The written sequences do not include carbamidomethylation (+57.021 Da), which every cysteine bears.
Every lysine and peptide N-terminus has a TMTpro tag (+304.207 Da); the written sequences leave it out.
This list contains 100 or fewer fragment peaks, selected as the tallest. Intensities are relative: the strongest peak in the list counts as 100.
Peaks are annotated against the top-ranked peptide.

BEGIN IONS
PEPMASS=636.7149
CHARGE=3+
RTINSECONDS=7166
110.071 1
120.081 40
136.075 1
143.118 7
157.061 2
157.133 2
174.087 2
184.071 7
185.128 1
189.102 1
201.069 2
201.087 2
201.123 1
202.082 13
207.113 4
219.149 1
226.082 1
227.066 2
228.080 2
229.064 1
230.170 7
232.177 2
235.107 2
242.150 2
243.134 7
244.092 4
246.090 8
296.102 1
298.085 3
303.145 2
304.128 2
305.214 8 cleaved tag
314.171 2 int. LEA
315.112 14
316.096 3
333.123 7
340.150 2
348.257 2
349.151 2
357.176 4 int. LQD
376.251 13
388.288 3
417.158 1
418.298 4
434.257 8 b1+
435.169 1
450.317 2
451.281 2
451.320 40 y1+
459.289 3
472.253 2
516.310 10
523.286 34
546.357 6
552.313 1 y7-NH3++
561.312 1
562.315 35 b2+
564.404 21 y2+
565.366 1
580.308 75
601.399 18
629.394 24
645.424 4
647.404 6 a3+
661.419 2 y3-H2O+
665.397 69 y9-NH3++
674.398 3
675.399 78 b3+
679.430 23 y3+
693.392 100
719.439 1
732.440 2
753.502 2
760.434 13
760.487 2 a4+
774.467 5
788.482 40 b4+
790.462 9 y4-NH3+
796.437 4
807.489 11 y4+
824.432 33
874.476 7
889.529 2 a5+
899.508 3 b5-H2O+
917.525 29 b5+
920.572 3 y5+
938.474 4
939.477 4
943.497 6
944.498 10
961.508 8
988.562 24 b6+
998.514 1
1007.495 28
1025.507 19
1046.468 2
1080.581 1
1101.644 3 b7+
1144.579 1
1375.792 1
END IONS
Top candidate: EQLLEALQDLK, almost certain, 99%
Modifications: only the fixed ones
Molecular formula: C73[13C]14H148N16[15N]4O26
Theoretical neutral mass: 1907.1225 Da
Matched intensity: 40%
Bonds covered: 10 of 10
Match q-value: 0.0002
From protein: U8 snoRNA-decapping enzyme (Nudt16, Q6P3D0)
Location: 169-179
Measured neutral mass: 1907.123 Da
Residues the ladder does not order: none

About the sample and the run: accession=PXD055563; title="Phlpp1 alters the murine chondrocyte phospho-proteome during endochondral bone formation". Sample: Mus musculus. Experimental condition: material: chondrocytes; extract: total protein (unenriched); fraction: 09. The sample was digested using trypsin. MS used: Orbitrap Fusion Lumos.